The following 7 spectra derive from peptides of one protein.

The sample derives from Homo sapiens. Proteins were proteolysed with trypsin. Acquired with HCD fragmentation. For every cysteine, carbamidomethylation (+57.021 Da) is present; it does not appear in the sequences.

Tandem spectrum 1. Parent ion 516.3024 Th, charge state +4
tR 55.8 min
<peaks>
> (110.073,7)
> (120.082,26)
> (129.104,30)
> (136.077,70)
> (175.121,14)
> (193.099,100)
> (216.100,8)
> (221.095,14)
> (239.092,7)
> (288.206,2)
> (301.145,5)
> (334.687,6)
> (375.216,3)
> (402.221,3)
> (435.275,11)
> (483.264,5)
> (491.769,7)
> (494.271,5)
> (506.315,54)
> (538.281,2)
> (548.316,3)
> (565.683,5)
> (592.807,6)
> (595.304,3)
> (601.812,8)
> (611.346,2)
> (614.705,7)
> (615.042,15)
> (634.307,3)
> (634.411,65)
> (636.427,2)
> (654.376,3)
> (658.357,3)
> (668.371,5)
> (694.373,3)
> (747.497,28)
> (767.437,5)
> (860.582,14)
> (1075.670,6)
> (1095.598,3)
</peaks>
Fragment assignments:
175.121	y1
288.206	y2
435.275	y3
506.315	y4
634.411	y5
747.497	y6
860.582	y7
1075.670	y9
565.683	y15(3+)
614.705	y16(3+)
221.095	b2
595.304	b5
694.373	b6
494.271	b9(2+)
601.812	b11(2+)
658.357	b12(2+)
592.807	b11-18(2+)
193.099	a2
216.100	int(SQ)
375.216	int(FAR)
538.281	int(YFAR)
110.073	Imm-H
120.082	Imm-F
136.077	Imm-Y
615.042	y16(3+) M+1
ID: GYFARVHGVSQLIKAFLR
Estimated confidence: 99%
Also possible: none found

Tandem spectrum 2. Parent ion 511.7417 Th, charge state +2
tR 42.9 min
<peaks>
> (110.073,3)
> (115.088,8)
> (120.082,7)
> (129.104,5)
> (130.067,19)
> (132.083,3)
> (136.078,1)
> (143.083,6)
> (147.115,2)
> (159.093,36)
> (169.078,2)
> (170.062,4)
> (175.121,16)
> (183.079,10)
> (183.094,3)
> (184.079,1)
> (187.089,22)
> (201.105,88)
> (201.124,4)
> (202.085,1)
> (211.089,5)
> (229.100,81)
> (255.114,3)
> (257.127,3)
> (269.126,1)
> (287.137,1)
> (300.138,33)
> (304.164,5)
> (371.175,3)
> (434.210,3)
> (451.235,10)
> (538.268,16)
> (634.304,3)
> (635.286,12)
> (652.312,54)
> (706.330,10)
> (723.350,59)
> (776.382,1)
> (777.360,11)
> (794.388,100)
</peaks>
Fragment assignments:
175.121	y1
304.164	y2
451.235	y3
538.268	y4
652.312	y5
723.350	y6
794.388	y7
229.100	b1
300.138	b2
371.175	b3
287.137	y2-17
434.210	y3-17
634.304	y5-18
635.286	y5-17
706.330	y6-17
776.382	y7-18
777.360	y7-17
201.105	a1
115.088	int(AA-28)
143.083	int(AA)
202.085	int(NS)
257.127	int(AAN)
120.082	Imm-F
159.093	Imm-W
ID: [Acetyl]-WAANSFER
Estimated confidence: 99%
Also possible: none found

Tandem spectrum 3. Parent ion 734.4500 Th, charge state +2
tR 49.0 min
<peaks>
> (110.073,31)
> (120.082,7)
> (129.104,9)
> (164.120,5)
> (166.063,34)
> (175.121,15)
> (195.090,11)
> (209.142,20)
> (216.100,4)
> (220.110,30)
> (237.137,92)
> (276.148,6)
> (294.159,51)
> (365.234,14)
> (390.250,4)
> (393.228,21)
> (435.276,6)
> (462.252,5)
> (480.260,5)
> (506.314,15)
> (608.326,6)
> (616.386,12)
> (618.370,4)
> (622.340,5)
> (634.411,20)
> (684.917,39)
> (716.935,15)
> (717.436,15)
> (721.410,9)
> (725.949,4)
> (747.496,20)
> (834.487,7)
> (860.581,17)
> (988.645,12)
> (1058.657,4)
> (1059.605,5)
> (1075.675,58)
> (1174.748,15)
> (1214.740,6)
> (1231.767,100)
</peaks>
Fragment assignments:
175.121	y1
435.276	y3
506.314	y4
634.411	y5
747.496	y6
860.581	y7
988.645	y8
1075.675	y9
1174.748	y10
1231.767	y11
616.386	y11(2+)
684.917	y12(2+)
237.137	b2
294.159	b3
393.228	b4
480.260	b5
608.326	b6
721.410	b7
834.487	b8
1058.657	y9-17
1214.740	y11-17
276.148	b3-18
462.252	b5-18
209.142	a2
365.234	a4
195.090	int(HG)
216.100	int(SQ)
110.073	Imm-H
120.082	Imm-F
ID: VHGVSQLIKAFLR
Estimated confidence: 99%
Also possible: none found

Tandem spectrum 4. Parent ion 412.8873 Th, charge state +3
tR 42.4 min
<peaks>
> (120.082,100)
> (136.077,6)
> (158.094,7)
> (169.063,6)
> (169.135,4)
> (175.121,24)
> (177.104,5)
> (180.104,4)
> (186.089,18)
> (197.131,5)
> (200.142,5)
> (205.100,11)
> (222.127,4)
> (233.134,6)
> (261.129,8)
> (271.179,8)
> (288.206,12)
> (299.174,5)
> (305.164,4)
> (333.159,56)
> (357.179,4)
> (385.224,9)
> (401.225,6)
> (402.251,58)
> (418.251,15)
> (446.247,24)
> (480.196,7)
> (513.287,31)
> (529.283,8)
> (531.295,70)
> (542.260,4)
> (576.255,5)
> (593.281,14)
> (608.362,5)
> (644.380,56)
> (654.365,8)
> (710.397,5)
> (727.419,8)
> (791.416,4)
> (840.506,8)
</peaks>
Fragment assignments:
175.121	y1
288.206	y2
402.251	y3
531.295	y4
644.380	y5
791.416	y6
205.100	b2
333.159	b3
446.247	b4
593.281	b5
158.094	y1-17
271.179	y2-17
385.224	y3-17
513.287	y4-18
727.419	y6-64
840.506	y7-64
529.283	b5-64
576.255	b5-17
177.104	a2
305.164	a3
418.251	a4
186.089	int(GQ)
233.134	int(IM[Oxidation]-28)
261.129	int(IM[Oxidation])
299.174	int(GQI)
357.179	int(IEN)
120.082	Imm-F
ID: FGQIM[Oxidation]IENLR
Estimated confidence: 99%
Also possible: none found

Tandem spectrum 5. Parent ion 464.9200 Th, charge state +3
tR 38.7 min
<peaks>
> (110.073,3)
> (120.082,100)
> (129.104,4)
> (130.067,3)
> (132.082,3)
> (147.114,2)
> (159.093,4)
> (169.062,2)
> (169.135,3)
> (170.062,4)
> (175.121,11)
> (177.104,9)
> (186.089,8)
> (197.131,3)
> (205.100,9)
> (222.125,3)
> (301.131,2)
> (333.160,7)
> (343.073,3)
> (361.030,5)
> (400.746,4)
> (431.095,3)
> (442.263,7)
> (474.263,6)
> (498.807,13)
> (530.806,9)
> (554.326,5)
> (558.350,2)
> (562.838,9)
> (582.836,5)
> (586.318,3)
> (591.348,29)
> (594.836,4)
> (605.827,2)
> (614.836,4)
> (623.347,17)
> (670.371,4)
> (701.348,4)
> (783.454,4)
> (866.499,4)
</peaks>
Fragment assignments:
175.121	y1
558.350	y4
400.746	y6(2+)
474.263	y7(2+)
530.806	y8(2+)
594.836	y9(2+)
623.347	y10(2+)
205.100	b2
333.160	b3
670.371	y5-17
783.454	y6-17
442.263	y7-64(2+)
498.807	y8-64(2+)
562.838	y9-64(2+)
586.318	y9-17(2+)
591.348	y10-64(2+)
614.836	y10-17(2+)
177.104	a2
186.089	int(GQ)
120.082	Imm-F
ID: FGQIM[Oxidation]IENLRR
Estimated confidence: 99%
Also possible: none found

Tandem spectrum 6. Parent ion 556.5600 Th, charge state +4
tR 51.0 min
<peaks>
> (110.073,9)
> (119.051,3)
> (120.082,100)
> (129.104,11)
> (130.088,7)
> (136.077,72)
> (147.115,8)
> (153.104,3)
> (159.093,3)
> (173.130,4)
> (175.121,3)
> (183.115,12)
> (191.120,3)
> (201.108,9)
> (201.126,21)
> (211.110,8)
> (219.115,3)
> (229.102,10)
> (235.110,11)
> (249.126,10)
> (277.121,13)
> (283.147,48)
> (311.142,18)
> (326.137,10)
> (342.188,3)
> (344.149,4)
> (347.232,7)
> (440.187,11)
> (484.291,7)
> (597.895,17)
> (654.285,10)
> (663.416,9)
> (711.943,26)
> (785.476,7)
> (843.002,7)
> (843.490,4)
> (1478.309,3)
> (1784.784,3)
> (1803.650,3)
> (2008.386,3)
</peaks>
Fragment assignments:
147.115	y1
347.232	y3
484.291	y4
597.895	y10(2+)
663.416	y11(2+)
711.943	y12(2+)
785.476	y13(2+)
311.142	b2
440.187	b3
654.285	b5
129.104	y1-18
130.088	y1-17
283.147	a2
173.130	int(VT-28)
183.115	int(VT-18)
201.108	int(PM-28)
201.126	int(VT)
229.102	int(PM)
249.126	int(FE-28)
277.121	int(FE)
326.137	int(EVD-18)
342.188	int(PMI)
344.149	int(EVD)
110.073	Imm-H
120.082	Imm-F
136.077	Imm-Y
ID: YFEVDFPMIVTRKLHSIK
Estimated confidence: 99%
Also possible: none found

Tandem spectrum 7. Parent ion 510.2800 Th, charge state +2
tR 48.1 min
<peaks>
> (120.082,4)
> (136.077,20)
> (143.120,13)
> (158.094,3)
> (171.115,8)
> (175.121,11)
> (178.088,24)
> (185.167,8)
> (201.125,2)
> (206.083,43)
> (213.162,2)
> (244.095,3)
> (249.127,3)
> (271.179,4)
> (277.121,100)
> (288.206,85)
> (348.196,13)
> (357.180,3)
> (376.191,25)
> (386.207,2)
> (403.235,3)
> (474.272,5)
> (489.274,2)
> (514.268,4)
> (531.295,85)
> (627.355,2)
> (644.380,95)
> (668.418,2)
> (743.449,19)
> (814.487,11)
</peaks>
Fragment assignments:
175.121	y1
288.206	y2
403.235	y3
474.272	y4
531.295	y5
644.380	y6
743.449	y7
814.487	y8
206.083	b1
277.121	b2
376.191	b3
489.274	b4
158.094	y1-17
271.179	y2-17
386.207	y3-17
514.268	y5-17
627.355	y6-17
178.088	a1
249.127	a2
348.196	a3
143.120	int(AV-28)
171.115	int(AV)
185.167	int(VI-28)
213.162	int(VI)
244.095	int(GAD)
357.180	int(IGAD)
136.077	Imm-Y
ID: [Acetyl]-YAVIGADLR
Estimated confidence: 90%
Also possible: none found

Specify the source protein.
Leucine carboxyl methyltransferase 1 (LCMT1, Q9UIC8).

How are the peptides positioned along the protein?
GYFARVHGVSQLIKAFLR (69-86), VHGVSQLIKAFLR (74-86), YFEVDFPMIVTRKLHSIK (118-135), YAVIGADLR (165-173), WAANSFER (215-222), FGQIMIENLR (237-246), FGQIMIENLRR (237-247).

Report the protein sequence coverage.
They cover 19% of the protein, 64 of its 334 residues.